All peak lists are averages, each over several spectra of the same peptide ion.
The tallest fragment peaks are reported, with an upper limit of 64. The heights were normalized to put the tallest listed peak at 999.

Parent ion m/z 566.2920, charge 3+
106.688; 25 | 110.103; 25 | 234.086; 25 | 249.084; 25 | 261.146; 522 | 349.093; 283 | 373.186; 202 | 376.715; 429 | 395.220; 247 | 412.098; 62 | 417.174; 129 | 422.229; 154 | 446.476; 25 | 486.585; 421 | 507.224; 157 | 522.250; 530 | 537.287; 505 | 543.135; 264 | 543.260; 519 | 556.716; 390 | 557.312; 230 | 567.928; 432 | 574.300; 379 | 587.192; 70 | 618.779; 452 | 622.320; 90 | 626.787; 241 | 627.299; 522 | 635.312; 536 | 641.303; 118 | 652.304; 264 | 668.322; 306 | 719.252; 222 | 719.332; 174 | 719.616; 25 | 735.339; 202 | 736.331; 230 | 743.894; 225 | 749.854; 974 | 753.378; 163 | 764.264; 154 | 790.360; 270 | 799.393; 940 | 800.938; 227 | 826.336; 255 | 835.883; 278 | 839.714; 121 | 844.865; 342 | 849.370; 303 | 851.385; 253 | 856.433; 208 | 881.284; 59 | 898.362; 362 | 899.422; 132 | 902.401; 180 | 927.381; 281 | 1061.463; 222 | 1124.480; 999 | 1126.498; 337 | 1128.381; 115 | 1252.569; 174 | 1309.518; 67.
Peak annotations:
261.15 → y2 +NK
537.29 → y4 +YI
668.32 → y5 +M
898.36 → y7 +DD
1124.48 → y9 +PE
1252.57 → y10 +K
626.79 → y10²⁺
749.85 → y12²⁺ +FV
799.39 → y13²⁺ +V
790.36 → y13-H2O²⁺
Possible identities:
1. VVFVKPEDDMYINK | 99%
Modifications: none | Theoretical neutral mass: 1695.8542 Da | Residues the ladder does not order: F3-V4, P6-E7, Y11-I12, N13-K14

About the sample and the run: The sample was obtained from Zea mays. The spectra were recorded with CID fragmentation.